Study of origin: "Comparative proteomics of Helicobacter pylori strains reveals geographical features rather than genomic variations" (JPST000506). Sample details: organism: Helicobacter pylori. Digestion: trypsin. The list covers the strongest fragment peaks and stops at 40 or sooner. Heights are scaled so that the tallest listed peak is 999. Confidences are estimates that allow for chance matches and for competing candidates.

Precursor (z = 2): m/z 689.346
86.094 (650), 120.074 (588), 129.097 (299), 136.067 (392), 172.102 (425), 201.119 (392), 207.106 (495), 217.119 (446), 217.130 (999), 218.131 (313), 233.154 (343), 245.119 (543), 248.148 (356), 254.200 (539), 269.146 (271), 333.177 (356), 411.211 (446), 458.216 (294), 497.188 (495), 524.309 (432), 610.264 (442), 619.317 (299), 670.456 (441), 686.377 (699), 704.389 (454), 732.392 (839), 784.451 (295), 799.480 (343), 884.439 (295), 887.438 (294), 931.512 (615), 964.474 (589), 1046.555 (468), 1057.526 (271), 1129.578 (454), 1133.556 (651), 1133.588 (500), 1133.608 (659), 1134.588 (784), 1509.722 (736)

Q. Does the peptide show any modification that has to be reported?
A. No, nothing to report.

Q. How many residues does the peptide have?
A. 11 residues.

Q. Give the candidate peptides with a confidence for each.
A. MLSDFFILYTK
Confidence in the match: confident
Lower-ranked matches: none found

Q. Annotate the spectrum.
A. 86.094 is immonium L/I; 931.512 is y7; 1133.588 is y9; 1046.555 is y8; 524.309 is y4; 784.451 is y6

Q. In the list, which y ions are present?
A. y4, y6, y7, y8 and y9.

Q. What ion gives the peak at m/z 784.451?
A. m/z 784.451: y6, the last 6 residues (FILYTK), charge 1+.

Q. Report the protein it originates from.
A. DNA 3'-5' helicase (EC518_00695, A0A438Y0L5, Helicobacter pylori), residues 490 to 500; number of other genes with the same peptide: 17.

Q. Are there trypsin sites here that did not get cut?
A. No missed cleavages.